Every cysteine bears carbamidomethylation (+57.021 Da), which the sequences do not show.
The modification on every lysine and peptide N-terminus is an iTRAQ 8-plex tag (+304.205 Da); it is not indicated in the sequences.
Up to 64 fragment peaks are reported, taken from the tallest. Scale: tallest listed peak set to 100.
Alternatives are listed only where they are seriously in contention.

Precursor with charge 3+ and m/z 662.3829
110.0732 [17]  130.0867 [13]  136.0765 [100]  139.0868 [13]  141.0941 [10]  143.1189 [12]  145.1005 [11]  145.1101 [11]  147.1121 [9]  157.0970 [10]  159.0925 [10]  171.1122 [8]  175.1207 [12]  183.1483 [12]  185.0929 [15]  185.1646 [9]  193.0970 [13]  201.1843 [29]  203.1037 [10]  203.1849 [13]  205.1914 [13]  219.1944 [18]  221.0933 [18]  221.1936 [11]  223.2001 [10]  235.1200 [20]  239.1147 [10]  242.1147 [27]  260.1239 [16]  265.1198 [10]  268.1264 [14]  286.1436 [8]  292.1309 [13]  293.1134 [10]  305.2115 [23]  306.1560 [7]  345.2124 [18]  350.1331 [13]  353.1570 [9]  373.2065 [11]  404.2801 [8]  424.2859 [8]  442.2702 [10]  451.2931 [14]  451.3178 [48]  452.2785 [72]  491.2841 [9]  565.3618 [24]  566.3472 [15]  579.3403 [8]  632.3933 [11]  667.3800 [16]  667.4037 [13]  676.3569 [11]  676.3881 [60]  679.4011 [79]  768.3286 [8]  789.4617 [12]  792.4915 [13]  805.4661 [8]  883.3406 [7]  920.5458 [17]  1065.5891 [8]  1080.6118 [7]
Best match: FINLQPSTLTDK - 0.99
Elemental formula: C76[13C]14H149N21[15N]2O26
Theoretical neutral mass: 1984.1455 Da
Precursor error: -9.4 ppm
Intensity explained: 29%
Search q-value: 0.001
Precursor neutral mass: 1984.127 Da
Labelled peaks: 305.21 whole tag, 424.29 a1, 451.32 y1, 452.28 b1, 565.36 b2, 566.35 y2, 667.40 y3, 679.40 b3, 792.49 b4, 920.55 b5, 1065.59 y7

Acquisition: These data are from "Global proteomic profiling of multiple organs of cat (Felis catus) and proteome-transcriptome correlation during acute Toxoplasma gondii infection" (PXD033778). The analysed material came from Felis catus. Recorded for this sample: time: 7 days post-infection. Digestion of the proteins employed trypsin. MS used: TripleTOF 5600.